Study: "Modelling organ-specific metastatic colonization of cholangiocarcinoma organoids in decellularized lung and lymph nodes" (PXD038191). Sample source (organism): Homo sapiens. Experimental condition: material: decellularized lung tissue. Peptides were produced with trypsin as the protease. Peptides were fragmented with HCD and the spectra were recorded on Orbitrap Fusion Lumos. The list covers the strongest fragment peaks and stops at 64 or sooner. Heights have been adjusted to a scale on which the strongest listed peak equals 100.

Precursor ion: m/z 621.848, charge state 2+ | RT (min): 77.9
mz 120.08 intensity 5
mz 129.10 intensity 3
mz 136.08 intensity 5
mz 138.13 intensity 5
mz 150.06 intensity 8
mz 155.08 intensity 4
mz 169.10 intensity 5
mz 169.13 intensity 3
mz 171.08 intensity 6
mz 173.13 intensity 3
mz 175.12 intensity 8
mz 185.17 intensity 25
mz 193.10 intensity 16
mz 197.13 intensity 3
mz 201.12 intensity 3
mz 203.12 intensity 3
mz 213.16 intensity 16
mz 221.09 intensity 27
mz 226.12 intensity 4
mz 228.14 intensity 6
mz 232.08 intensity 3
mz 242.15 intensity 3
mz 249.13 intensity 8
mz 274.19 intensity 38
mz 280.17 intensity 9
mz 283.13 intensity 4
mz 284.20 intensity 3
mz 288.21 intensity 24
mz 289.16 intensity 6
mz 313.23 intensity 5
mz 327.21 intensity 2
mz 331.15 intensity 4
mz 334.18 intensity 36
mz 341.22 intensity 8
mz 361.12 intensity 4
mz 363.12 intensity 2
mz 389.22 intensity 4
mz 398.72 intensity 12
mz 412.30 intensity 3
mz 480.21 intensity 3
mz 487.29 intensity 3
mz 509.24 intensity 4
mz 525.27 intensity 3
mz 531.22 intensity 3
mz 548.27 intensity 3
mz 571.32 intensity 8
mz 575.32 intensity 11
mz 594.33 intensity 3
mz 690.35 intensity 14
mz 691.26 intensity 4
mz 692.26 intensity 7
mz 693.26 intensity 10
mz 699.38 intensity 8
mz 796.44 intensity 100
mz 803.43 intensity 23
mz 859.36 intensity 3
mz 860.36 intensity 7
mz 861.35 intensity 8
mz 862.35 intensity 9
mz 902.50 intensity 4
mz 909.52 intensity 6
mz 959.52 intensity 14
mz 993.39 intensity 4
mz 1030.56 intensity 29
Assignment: GYLLPGAPADLR - confident
Explained intensity: 41% | Backbone bonds with an ion: 7 of 11 | Protein: Divergent protein kinase domain 1B (DIPK1B, Q5VUD6) | Protein positions: 375-386 | Precursor neutral mass: 1241.681 Da | Residues whose order the peaks leave open: G1-Y2, G6-A7, P8-D10
Peak assignments:
136.08: Imm-Y
175.12: y1
193.10: a2
221.09: b2
226.12: internal PGA
288.21: y2
334.18: b3
398.72: y8++
509.24: internal PGAPAD
571.32: y5
699.38: y7
796.44: y8
909.52: y9
Probably mixed in: VLAGVLDSVDVR [z=2] - b2 213.16, y2 274.19, b3 284.20, b4 341.22, y3 389.22, y5 575.32, y6 690.35, y7 803.43, y8 902.50, y9 959.52, y10 1030.56